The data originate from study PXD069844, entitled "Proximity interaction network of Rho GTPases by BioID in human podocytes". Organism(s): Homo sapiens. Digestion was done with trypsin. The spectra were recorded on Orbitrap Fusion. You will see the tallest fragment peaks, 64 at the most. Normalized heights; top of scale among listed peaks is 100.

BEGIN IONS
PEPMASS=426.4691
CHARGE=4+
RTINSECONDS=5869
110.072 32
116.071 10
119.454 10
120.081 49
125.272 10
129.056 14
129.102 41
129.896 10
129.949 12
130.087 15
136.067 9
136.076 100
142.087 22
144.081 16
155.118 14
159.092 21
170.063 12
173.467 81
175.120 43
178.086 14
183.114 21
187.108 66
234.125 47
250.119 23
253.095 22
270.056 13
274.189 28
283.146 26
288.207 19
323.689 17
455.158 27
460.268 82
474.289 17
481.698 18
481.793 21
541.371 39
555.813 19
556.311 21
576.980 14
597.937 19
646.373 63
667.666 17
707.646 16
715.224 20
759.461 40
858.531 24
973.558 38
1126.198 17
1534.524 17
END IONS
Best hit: LNYSDHDVIK(cm)WVR (confidence 75%)
Observed mass: 1701.847 Da
Marked peaks: 110.07 -> Imm-H, 136.08 -> Imm-Y, 159.09 -> Imm-W, 175.12 -> y1, 274.19 -> y2, 323.69 -> y4 2+, 455.16 -> int SDHD, 460.27 -> y3, 555.81 -> y8 2+, 556.31 -> y8 2+ isotope, 646.37 -> y4, 759.46 -> y5, 858.53 -> y6, 973.56 -> y7